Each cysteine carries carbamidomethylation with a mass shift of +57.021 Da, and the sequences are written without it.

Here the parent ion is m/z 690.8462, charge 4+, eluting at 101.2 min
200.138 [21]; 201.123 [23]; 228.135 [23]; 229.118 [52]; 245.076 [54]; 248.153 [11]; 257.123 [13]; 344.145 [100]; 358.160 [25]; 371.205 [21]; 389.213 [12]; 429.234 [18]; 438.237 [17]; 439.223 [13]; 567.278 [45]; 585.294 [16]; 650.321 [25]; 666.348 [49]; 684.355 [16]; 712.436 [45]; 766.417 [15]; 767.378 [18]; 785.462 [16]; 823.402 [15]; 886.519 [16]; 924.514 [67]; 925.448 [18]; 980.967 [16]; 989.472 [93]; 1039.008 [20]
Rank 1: QVLDEVVGASTQYTHKDSVQWNQK
Probability correct: 0.90
Modified residues: none; Formula: C120H186N34O41; Mass error: +1.5 ppm; Intensity explained: 73%; Organism: Caenorhabditis elegans; Measured neutral mass: 2759.356 Da; Stretches of unproven order: Q1-V2, L3-E5, G8-A9, S10-Q12, Y13-W21, N22-K24
Marked peaks: {"389.21": "y3", "767.38": "y12^2", "925.45": "y15^2", "989.47": "y17^2", "1039.01": "y18^2", "228.14": "b2", "585.29": "b5", "684.36": "b6", "371.21": "y3-18", "980.97": "y17-17^2", "438.24": "b4-18", "439.22": "b4-17", "567.28": "b5-18", "666.35": "b6-18", "200.14": "a2", "201.12": "int LD-28", "229.12": "int LD", "245.08": "int DE", "344.15": "int DEV", "358.16": "int LDE"}

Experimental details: Taxonomy: Caenorhabditis elegans. Conditions of this sample: material: whole animals, neuronal proteins labelled by TurboID; genotype: pan-neuronal pkc-1(A160E) gain of function; pan-neuronal TurboID; time: young adult; extract: streptavidin-enriched proteins, total peptides. Digestion of the proteins employed trypsin. For these measurements the instrument was Q Exactive HF and fragmentation was done by HCD.